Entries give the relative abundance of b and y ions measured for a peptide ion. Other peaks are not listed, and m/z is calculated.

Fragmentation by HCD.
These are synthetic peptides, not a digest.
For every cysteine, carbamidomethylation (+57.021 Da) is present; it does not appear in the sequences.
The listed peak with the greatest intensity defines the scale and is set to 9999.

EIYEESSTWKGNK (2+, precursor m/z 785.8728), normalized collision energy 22
BEGIN PEAKS
147.1128 [700] (y1)
243.1339 [3999] (b2)
318.1772 [3899] (y3)
406.1973 [800] (b3)
446.2722 [1800] (y4)
535.2399 [800] (b4)
583.2778 [600] (y10++)
632.3515 [900] (y5)
664.2825 [1800] (b5)
664.8095 [9999] (y11++)
721.3515 [1600] (y12++)
733.3992 [600] (y6)
820.4312 [2500] (y7)
907.4632 [4899] (y8)
1036.5059 [3999] (y9)
1165.5483 [3200] (y10)
1328.6117 [2800] (y11)
END PEAKS

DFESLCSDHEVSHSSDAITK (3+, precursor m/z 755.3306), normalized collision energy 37
BEGIN PEAKS
147.1128 [4699] (y1)
248.1605 [7900] (y2)
263.1026 [9999] (b2)
361.2445 [1100] (y3)
392.1452 [2500] (b3)
432.2816 [3100] (y4)
479.1772 [1000] (b4)
547.3086 [700] (y5)
634.3406 [1100] (y6)
655.8204 [1600] (y12++)
721.3727 [2500] (y7)
836.8652 [2900] (y15++)
858.4316 [1400] (y8)
893.4072 [1000] (y16++)
936.9233 [1400] (y17++)
945.4636 [2800] (y9)
1001.4446 [700] (y18++)
1044.5320 [2199] (y10)
1173.5746 [1899] (y11)
1310.6335 [1100] (y12)
1512.6925 [700] (y14)
END PEAKS

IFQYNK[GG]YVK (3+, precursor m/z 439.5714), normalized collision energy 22
BEGIN PEAKS
147.1128 [2199] (y1)
246.1812 [1200] (y2)
261.1598 [2099] (b2)
326.1949 [100] (y4++)
383.2163 [300] (y5++)
389.2183 [800] (b3)
409.2445 [1899] (y3)
454.7349 [200] (b6++)
464.7480 [1200] (y6++)
528.7773 [2500] (y7++)
552.2817 [300] (b4)
602.3115 [9999] (y8++)
651.3824 [900] (y4)
666.3246 [200] (b5)
765.4254 [900] (y5)
908.4625 [100] (b6)
928.4887 [2099] (y6)
1071.5258 [300] (b7)
END PEAKS

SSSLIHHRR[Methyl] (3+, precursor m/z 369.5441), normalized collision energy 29
BEGIN PEAKS
175.0713 [1200] (b2)
189.1346 [5000] (y1)
241.6510 [300] (y3++)
310.1804 [1600] (y4++)
366.7224 [3200] (y5++)
423.2645 [3300] (y6++)
466.7805 [9999] (y7++)
482.2946 [600] (y3)
510.2965 [5400] (y8++)
619.3535 [300] (y4)
END PEAKS